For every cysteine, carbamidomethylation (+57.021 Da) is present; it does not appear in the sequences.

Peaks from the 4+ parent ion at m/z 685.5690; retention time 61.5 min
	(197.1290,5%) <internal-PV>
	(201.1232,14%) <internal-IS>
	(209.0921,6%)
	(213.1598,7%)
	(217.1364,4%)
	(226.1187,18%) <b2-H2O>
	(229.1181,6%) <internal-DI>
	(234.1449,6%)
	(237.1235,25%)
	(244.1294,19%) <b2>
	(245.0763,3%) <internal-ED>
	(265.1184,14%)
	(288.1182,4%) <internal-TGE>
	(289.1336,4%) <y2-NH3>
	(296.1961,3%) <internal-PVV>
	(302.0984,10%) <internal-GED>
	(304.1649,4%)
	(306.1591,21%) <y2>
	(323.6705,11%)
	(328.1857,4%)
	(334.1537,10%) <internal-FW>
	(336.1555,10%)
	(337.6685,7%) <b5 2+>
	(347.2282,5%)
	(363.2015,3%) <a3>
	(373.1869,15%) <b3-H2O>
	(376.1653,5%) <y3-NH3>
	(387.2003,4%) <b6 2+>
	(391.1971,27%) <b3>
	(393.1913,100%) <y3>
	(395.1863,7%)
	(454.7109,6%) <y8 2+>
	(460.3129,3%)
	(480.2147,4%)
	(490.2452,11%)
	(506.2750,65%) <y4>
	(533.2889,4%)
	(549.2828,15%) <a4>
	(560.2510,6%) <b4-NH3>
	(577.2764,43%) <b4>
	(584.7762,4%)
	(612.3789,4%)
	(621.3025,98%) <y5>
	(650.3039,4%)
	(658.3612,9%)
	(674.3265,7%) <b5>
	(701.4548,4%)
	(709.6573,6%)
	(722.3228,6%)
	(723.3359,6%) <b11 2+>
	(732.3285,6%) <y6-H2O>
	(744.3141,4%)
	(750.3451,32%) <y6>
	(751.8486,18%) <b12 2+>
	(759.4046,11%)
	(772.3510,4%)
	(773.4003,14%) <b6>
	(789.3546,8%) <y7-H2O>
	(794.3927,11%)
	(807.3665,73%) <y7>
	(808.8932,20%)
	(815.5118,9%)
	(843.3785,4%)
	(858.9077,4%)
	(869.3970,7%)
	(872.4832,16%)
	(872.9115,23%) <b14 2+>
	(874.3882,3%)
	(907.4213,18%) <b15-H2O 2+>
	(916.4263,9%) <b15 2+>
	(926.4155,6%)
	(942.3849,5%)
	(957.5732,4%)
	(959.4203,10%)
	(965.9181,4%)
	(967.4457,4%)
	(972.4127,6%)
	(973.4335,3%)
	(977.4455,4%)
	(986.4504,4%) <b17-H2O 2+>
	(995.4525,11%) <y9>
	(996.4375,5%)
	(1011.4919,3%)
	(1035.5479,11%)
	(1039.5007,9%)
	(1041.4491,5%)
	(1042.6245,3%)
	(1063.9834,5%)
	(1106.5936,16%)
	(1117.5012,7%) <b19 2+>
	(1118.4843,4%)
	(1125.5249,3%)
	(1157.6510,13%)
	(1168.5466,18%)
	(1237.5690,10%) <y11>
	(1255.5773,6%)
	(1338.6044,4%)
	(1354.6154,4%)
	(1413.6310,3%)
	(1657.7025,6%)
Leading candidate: DKFWPVVCEHFGIESTGEDISMR 99%
Error: +0.0 ppm; Protein match: NADPH--cytochrome P450 reductase (PSYICH_LOCUS1634, A0A9P0CGC0); Position in protein: 244-266; Species: Psylliodes chrysocephalus; Measured neutral mass: 2738.247 Da; Order not shown by the fragments: D1-K2, V7-F11, I13-E14, M22-R23
Probably mixed in: TYAYLTPDLWK/2 at m/z 685.85, with b2 265.12, b3 336.16, y6 759.40, y7 872.48, y8 1035.55, y9 1106.59

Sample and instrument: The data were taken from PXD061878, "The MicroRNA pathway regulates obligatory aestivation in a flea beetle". Species sampled: Psylliodes chrysocephalus. Experimental condition: material: whole body, adult females (pool of 4). Proteins were cut into peptides with trypsin. Recorded with HCD fragmentation (instrument: Q Exactive).